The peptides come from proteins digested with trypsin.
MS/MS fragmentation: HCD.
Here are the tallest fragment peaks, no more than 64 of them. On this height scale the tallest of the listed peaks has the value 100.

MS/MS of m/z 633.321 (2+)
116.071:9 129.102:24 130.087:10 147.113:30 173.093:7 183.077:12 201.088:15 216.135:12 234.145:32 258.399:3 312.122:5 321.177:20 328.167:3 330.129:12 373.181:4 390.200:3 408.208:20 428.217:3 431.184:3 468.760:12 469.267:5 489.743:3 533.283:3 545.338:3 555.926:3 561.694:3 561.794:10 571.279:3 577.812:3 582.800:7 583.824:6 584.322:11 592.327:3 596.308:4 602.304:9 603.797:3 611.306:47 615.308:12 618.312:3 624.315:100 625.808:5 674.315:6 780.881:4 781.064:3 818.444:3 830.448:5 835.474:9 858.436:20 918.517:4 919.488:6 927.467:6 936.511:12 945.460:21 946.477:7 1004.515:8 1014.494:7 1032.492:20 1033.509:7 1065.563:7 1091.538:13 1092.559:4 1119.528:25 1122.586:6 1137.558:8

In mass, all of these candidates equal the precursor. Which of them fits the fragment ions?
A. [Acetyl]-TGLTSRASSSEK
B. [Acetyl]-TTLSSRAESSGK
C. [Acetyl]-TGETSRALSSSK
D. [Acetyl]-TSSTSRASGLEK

C
Ion types: b and y; matched: 7 for A, 4 for B, 21 for C and 5 for D.

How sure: 0.99
Explained peaks: 147.11 y1 +K; 234.15 y2 +S; 321.18 y3 +S; 408.21 y4 +S; 592.33 y6 +AL; 835.47 y8 +SR; 936.51 y9 +T; 468.76 y9^2; 1065.56 y10 +E; 533.28 y10^2; 1122.59 y11 +G; 561.79 y11^2; 201.09 b2 +[Acetyl]-TG; 330.13 b3 +E; 431.18 b4 +T; 674.32 b6 +SR; 373.18 b7^2 +A; 858.44 b8 +L; 945.46 b9 +S; 1032.49 b10 +S; 1119.53 b11 +S; 129.10 y1-H2O; 130.09 y1-NH3; 216.14 y2-H2O; 390.20 y4-H2O; 818.44 y8-NH3; 918.52 y9-H2O; 919.49 y9-NH3; 183.08 b2-H2O; 312.12 b3-H2O; 927.47 b9-H2O; 1014.49 b10-H2O; 116.07 a1; 173.09 a2; 1091.54 a11; 624.32 parent-H2O^2